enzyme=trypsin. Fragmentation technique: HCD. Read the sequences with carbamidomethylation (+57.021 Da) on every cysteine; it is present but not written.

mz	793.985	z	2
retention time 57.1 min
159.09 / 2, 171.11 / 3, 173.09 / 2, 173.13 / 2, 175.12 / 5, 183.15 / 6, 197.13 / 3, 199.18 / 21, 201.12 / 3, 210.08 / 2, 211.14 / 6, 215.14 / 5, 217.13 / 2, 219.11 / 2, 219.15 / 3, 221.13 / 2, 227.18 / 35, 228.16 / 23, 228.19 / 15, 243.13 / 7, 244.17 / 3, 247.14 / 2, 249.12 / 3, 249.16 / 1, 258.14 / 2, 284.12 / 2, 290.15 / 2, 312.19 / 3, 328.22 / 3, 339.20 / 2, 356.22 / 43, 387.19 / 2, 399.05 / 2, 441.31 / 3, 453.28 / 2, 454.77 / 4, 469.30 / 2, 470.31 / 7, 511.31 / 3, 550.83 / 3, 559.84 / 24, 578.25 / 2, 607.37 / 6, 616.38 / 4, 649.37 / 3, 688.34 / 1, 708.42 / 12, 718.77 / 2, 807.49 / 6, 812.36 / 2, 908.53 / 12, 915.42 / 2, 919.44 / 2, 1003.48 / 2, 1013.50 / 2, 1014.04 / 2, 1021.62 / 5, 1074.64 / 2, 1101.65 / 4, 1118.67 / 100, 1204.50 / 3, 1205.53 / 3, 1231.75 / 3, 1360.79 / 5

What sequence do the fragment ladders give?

Precursor (2+) at m/z 793.985: neutral mass 1585.955 Da.

y ladder, starting at 19.018 for water plus a proton, read from the C-terminus:
y1 175.12: +156.10 = R
y ion 470.31: +295.19 = residues not identified by this step
y ion 607.37: +137.06 = H
y ion 708.42: +101.05 = T
y ion 807.49: +99.07 = V
y ion 908.53: +101.04 = T
y ion 1021.62: +113.09 = L/I
y ion 1118.67: +97.05 = P
y ion 1231.75: +113.08 = L/I
y ion 1360.79: +129.04 = E
Taking the last y ion from MH+ leaves 226.17 = possibly L/I + L/I

b ladder, starting at 1.007 for a proton, read from the N-terminus:
b2 227.18: +226.17 = possibly L/I + L/I
b3 356.22: +129.04 = E
b4 469.30: +113.08 = L/I

These steps get as far as (226.17 Da)ELPLTVTH(295.19 Da)R, leaving the gaps open. I and L are not distinguished.

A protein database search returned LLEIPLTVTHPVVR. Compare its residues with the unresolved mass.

226.17 = LL (calculated 226.168)
295.19 = PVV (calculated 295.190)
Calculated mass 1585.956 Da; observed 1585.955 Da.

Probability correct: 99%
Explained peaks:
| m/z | ion |
|---|---|
| 173.13 | int. TV-CO |
| 175.12 | y(1) |
| 183.15 | int. IP-CO |
| 197.13 | int. PV |
| 199.18 | a(2) |
| 201.12 | int. TV |
| 211.14 | int. IP |
| 215.14 | int. LT |
| 227.18 | b(2) |
| 243.13 | int. LE |
| 312.19 | int. PLT |
| 328.22 | a(3) |
| 356.22 | b(3) |
| 441.31 | a(4) |
| 453.28 | y(4)-NH3 |
| 454.77 | y(8)^2 |
| 469.30 | b(4) |
| 470.31 | y(4) |
| 511.31 | y(9)^2 |
| 550.83 | y(10)-H2O^2 |
| 559.84 | y(10)^2 |
| 607.37 | y(5) |
| 616.38 | y(11)^2 |
| 649.37 | int. PLTVTH |
| 708.42 | y(6) |
| 807.49 | y(7) |
| 908.53 | y(8) |
| 1021.62 | y(9) |
| 1101.65 | y(10)-NH3 |
| 1118.67 | y(10) |
| 1231.75 | y(11) |
| 1360.79 | y(12) |